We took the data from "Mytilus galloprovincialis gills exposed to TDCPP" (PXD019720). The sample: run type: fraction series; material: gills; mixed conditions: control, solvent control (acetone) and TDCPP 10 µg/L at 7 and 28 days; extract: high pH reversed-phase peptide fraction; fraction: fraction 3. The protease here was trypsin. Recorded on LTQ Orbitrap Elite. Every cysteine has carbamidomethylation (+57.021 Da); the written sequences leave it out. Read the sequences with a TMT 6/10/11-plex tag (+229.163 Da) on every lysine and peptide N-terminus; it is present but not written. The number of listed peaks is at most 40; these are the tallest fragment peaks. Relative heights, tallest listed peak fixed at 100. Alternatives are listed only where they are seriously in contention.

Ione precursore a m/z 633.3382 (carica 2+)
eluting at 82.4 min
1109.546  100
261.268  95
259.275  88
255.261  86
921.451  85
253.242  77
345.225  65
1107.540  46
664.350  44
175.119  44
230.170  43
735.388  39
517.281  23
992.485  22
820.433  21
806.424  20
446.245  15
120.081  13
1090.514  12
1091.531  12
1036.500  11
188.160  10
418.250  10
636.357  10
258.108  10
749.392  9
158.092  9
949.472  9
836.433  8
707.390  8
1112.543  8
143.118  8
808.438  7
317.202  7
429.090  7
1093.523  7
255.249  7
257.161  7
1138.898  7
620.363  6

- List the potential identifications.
  SEAFAADAVR
Certainty: very high, 99%

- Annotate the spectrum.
  120.081 imm(F), 158.092 y1-NH3, 175.119 y1, 230.170 intact tag, 257.161 y2-NH3, 258.108 internal-AAD, 317.202 b1, 345.225 y3, 418.250 a2, 446.245 b2, 517.281 b3, 636.357 a4, 664.350 b4, 707.390 a5, 735.388 b5, 749.392 y7, 806.424 b6, 820.433 y8, 921.451 b7, 949.472 y9, 992.485 b8

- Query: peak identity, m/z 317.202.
  The ion b1 accounts for m/z 317.202: the first residue (S), charge 1+.

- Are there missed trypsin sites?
  Zero.

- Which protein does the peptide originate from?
  RIB43A-like with coiled-coils protein 2 (MGAL_10B031858, A0A8B6FBZ7), residues 63 to 72.

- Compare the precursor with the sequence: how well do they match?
  Error +0.3 ppm vs. calculated m/z 633.3380.